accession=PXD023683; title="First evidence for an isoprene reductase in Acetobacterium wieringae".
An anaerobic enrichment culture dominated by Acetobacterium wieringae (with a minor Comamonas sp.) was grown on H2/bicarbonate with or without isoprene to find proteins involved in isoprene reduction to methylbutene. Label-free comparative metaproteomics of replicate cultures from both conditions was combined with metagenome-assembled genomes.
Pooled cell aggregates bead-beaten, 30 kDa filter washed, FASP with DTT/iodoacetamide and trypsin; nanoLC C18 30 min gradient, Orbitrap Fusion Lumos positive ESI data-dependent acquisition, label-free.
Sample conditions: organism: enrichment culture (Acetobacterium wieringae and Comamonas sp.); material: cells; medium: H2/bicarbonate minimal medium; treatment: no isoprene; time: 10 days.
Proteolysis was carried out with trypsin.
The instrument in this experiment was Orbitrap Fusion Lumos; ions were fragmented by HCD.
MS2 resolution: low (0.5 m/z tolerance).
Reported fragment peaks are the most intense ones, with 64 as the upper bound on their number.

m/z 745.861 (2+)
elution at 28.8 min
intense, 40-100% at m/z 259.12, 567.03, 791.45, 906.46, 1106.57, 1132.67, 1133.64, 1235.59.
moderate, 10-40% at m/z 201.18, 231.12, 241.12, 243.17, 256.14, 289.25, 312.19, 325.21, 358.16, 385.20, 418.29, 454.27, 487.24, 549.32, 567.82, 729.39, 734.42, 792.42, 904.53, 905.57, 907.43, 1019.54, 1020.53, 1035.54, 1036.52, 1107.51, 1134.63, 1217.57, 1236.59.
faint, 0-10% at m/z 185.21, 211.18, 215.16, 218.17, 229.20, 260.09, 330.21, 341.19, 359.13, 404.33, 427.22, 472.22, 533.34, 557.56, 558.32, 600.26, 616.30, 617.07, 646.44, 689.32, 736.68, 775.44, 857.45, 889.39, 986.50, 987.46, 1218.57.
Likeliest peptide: AAIESIDGGQMEAAK [99%]
Theoretical neutral mass: 1489.7083 Da
Marked peaks: {"y9": 906.46, "y11": 1106.57, "y8": 791.45, "y12": 1235.59, "y11 isotope": 1107.51, "y9 isotope": 907.43, "y10": 1019.54, "b3": 256.14, "y12 isotope": 1236.59, "y8 isotope": 792.42, "y5": 549.32, "b5-H2O": 454.27, "y12-H2O": 1217.57, "y3": 289.25, "y4": 418.29, "y7": 734.42, "y10 isotope": 1020.53, "y2-NH3": 201.18, "a8": 729.39, "b4": 385.20, "b5": 472.22, "y2": 218.17, "y9-NH3": 889.39}